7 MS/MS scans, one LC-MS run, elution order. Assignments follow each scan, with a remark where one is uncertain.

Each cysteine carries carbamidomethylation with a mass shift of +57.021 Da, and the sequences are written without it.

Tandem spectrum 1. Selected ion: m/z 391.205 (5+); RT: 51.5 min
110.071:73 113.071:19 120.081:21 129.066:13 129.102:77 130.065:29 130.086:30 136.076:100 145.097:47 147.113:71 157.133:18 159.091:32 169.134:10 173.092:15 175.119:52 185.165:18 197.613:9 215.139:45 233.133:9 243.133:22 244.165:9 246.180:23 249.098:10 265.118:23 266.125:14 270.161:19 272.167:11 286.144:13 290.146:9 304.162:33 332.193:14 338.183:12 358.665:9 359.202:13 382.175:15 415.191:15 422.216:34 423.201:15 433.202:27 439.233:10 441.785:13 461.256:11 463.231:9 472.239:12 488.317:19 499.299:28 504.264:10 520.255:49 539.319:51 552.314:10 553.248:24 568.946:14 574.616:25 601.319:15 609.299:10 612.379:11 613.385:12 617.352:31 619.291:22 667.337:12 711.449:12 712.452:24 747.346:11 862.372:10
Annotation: 175.119 = y1, 304.162 = y2, 433.202 = y3, 619.291 = y4, 747.346 = y5, 862.372 = y6, 609.299 = y9^2, 415.191 = y3-H2O, 359.202 = b6-H2O^2, 185.165 = a2, 110.071 = imm. H, 159.091 = imm. W
Top hit: VLEQHKLNKDQWEER
Confidence: 0.99
Other possibilities: -
PTMs: none | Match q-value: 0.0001

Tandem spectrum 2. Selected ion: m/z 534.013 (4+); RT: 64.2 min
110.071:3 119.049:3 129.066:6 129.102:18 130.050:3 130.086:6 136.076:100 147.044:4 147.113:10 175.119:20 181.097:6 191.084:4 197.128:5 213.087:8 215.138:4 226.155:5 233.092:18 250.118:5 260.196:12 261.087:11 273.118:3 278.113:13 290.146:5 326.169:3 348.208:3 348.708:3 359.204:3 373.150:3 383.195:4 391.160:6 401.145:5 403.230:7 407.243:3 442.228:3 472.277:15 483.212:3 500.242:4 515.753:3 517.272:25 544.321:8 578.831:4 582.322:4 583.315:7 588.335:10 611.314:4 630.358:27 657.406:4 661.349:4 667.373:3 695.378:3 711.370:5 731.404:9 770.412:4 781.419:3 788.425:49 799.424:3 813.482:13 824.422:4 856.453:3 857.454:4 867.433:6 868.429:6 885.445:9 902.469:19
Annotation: 147.113 = y1, 588.335 = y5, 813.482 = y7, 407.243 = y7^2, 578.831 = y10^2, 129.102 = y1-H2O, 130.086 = y1-NH3
Top hit: LGSDGAEESMETLPKPSEKK
Confidence: 0.60
Other possibilities: -

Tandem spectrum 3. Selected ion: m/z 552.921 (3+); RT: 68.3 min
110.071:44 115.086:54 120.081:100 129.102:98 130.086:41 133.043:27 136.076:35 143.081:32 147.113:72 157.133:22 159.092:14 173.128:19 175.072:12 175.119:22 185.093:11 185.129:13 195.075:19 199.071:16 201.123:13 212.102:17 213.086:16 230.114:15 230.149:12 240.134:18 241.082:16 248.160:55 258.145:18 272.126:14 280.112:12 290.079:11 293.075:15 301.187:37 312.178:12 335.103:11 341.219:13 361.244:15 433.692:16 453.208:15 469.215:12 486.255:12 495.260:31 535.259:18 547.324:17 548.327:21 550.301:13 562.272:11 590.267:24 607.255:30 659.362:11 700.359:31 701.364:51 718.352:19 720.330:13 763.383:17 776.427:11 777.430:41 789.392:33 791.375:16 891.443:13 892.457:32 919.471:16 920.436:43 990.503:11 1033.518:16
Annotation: 147.113 = y1, 607.255 = y5, 791.375 = y7, 453.208 = b4, 590.267 = b5, 433.692 = b7^2, 469.215 = b8^2, 129.102 = y1-H2O, 130.086 = y1-NH3, 258.145 = y2-H2O, 175.072 = a2, 562.272 = a5, 110.071 = imm. H, 120.081 = imm. F
Top hit: DSHLHFEAISDEEK
Confidence: 0.98
Other possibilities: -
PTMs: none | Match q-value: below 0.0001

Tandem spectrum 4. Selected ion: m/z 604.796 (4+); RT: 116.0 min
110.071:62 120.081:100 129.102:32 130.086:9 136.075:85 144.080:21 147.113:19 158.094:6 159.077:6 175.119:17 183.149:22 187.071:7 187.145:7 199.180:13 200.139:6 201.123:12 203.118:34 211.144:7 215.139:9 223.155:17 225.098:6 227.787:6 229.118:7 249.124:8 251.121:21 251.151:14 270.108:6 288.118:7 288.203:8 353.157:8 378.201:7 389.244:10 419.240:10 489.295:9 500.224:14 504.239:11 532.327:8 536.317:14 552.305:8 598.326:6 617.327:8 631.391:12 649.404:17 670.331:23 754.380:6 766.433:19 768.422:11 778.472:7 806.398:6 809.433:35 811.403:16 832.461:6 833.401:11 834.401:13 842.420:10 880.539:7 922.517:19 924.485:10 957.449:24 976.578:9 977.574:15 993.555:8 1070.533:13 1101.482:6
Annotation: 147.113 = y1, 504.239 = y5, 617.327 = y6, 754.380 = y7, 811.403 = y8, 924.485 = y9, 129.102 = y1-H2O, 130.086 = y1-NH3, 200.139 = y2-H2O, 201.123 = y2-NH3, 251.121 = a2, 110.071 = imm. H, 120.081 = imm. F
Top hit: FMVNCHDLTFNILGHIGDNAK
Confidence: 0.90
Other possibilities: -
PTMs: only the fixed ones | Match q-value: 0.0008
Probable second peptide in the scan: HSQFIGYPITLYLEK, charge 3, m/z 603.66; its peaks: 225.098 = b2, 353.157 = b3, 500.224 = b4, 552.305 = y4, 670.331 = b6, 766.433 = y6

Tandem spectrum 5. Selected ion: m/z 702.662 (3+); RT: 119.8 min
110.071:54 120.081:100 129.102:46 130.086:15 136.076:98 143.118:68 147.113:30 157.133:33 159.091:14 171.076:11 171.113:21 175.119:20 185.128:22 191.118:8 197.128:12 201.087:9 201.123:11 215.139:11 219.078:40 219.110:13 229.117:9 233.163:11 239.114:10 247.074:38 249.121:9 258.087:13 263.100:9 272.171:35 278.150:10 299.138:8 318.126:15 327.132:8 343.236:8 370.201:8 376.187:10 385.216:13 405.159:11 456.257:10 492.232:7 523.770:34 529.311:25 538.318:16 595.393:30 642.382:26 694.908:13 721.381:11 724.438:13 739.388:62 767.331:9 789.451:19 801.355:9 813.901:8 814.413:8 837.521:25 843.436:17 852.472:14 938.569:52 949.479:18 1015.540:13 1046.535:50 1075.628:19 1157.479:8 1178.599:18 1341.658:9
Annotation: 147.113 = y1, 278.150 = y2, 1157.479 = y9, 185.128 = b2, 129.102 = y1-H2O, 130.086 = y1-NH3, 1046.535 = b9-H2O, 157.133 = a2, 376.187 = FID internal, 120.081 = imm. F, 136.076 = imm. Y
Top hit: LAEFIDFLDKNDDEYMK
Confidence: 0.90
Other possibilities: -
PTMs: none | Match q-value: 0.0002

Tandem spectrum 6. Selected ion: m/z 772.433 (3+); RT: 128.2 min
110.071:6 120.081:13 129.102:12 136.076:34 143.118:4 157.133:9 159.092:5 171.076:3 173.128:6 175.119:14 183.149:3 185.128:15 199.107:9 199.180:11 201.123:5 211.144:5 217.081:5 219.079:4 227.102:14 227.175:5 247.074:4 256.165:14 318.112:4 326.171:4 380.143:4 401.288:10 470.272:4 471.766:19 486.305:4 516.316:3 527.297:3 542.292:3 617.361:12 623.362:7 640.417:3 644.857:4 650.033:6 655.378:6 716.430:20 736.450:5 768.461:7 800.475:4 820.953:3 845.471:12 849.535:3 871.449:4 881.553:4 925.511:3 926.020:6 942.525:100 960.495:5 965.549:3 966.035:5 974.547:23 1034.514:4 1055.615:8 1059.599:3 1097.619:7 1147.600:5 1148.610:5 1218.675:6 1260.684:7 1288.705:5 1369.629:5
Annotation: 175.119 = y1, 401.288 = y3, 516.316 = y4, 617.361 = y5, 716.430 = y6, 845.471 = y7, 942.525 = y8, 471.766 = y8^2, 1055.615 = y9, 1218.675 = y10, 227.175 = b2, 768.461 = b7, 881.553 = b8, 1097.619 = b10, 1260.684 = b11, 199.180 = a2, 183.149 = LP-CO internal, 199.107 = PE-CO internal, 211.144 = LP internal, 217.081 = SE internal, 227.102 = PE internal, 326.171 = PEV internal, 380.143 = SEY internal, 136.076 = imm. Y
Top hit: LIKDGIQLSEYLPEVTDLLR
Confidence: 0.98
Other possibilities: -
PTMs: none | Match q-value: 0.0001
Probable second peptide in the scan: TVFRPPFDMYDVLIHLTPR, charge 3, m/z 773.07; its peaks: 201.123 = b2, 486.305 = y4, 623.362 = y5, 736.450 = y6, 849.535 = y7, 960.495 = b8, 1369.629 = b11

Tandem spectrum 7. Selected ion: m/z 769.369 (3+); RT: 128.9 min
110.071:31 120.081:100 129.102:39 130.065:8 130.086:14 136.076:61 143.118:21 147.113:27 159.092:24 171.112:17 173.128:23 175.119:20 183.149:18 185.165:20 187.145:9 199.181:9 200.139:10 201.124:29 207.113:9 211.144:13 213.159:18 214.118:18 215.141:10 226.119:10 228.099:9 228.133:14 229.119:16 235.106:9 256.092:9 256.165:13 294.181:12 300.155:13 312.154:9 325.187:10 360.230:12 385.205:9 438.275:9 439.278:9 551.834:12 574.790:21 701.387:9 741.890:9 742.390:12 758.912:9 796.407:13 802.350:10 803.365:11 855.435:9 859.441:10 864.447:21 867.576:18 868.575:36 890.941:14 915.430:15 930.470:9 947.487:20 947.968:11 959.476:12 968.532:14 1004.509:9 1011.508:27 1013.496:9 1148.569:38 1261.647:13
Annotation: 175.119 = y1, 701.387 = y6, 864.447 = y7, 1011.508 = y8, 1148.569 = y9, 574.790 = y9^2, 1261.647 = y10, 758.912 = y13^2, 959.476 = y17^2, 803.365 = b15^2, 256.092 = b3-H2O, 256.165 = ALA internal, 110.071 = imm. H, 120.081 = imm. F, 136.076 = imm. Y
Top hit: DGTDGCALAALIHFYCPAVVR
Confidence: 0.90
Other possibilities: -
PTMs: only the fixed ones | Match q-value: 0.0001

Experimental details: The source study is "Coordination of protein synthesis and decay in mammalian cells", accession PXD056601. Biological source: Mus musculus. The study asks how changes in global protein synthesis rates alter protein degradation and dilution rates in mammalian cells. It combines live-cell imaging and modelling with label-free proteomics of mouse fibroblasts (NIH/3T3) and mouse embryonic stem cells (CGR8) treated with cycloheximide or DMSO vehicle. Digestion was done with trypsin. Which instrument and fragmentation? Orbitrap Exploris 480 and HCD.